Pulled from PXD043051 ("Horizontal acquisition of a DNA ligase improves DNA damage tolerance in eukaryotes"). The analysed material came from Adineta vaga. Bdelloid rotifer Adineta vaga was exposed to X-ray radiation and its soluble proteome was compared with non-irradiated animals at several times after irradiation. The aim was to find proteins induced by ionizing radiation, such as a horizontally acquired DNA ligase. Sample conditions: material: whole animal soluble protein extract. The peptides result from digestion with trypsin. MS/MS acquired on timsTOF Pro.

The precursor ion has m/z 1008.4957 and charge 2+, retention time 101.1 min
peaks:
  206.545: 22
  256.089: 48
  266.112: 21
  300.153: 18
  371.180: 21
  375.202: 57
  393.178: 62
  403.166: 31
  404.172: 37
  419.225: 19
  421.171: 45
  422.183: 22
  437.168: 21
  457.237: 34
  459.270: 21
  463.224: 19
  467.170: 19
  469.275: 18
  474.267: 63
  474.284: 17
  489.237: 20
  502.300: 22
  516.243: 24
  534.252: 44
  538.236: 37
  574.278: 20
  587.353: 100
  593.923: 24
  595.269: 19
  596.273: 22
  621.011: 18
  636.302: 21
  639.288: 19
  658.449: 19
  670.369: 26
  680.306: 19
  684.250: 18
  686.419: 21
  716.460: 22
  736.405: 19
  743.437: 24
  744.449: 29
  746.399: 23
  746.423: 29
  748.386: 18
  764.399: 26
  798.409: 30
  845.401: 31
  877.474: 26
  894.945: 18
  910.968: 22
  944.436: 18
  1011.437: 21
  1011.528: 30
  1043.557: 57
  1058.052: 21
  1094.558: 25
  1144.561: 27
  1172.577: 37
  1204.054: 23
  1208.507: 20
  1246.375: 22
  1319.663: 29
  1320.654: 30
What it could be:
- DGTFIYFEDNAGVIVNNK (prob. 0.99)
Theoretical neutral mass: 2014.9636 Da
Precursor mass error: +6.6 ppm
Bond coverage: 10 of 17
Residues the ladder does not order: D1-F4, D9-A11, N16-K18
Explained peaks:
ion	m/z
y5	587.353
y4	474.267
a4	393.178
y3	375.202
y10	1043.557
b3-H2O	256.089
b4	421.171
b5	534.252
y11	1172.577
y4-NH3	457.237
b4-H2O	403.166
y14^2	798.409
y12	1319.663
y7	743.437
b5-H2O	516.243
y6	686.419
int. GTFI	419.225